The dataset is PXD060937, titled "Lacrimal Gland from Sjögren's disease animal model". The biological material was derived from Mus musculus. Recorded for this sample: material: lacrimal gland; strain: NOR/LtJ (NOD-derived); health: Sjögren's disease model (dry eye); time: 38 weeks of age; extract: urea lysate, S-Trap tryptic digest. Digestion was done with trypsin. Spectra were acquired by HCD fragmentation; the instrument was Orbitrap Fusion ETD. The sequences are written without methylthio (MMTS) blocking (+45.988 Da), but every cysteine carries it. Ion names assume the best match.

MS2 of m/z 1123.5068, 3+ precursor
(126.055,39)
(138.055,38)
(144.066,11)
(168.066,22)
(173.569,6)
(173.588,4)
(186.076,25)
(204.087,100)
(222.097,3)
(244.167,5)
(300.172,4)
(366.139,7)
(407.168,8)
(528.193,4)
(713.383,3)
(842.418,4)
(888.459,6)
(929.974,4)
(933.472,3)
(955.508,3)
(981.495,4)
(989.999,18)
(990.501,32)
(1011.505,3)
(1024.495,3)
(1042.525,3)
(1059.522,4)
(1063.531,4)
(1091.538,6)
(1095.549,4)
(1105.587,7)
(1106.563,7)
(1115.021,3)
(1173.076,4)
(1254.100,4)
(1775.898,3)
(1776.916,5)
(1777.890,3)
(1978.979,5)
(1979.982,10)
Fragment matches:
* 244.167 = y2 +PK
* 1063.531 = y10
* 300.172 = b2 +LW
* 713.383 = b5 +LYH
* 842.418 = b6 +E
* 955.508 = b7 +L
* 1042.525 = b8 +S
* 1095.549 = b9-H2O
* 138.055 = oxonium HexNAc fragment
* 144.066 = oxonium HexNAc fragment
* 168.066 = oxonium HexNAc-2H2O
* 186.076 = oxonium HexNAc-H2O
* 204.087 = oxonium HexNAc
* 366.139 = oxonium HexHexNAc
* 528.193 = oxonium Hex2HexNAc
* 888.459 = Y0^2
* 989.999 = Y1^2
* 1091.538 = Y2^2
* 1775.898 = Y0
* 1978.979 = Y1
* 990.501 = Y1^2 M+1
* 1776.916 = Y0 M+1
* 1979.982 = Y1 M+1
First choice: LWLYHELSAFNGTPK plus an N-glycan near 1591 Da; its composition is open, taking the precursor as the M+2 isotope peak
Assignment confidence: 90%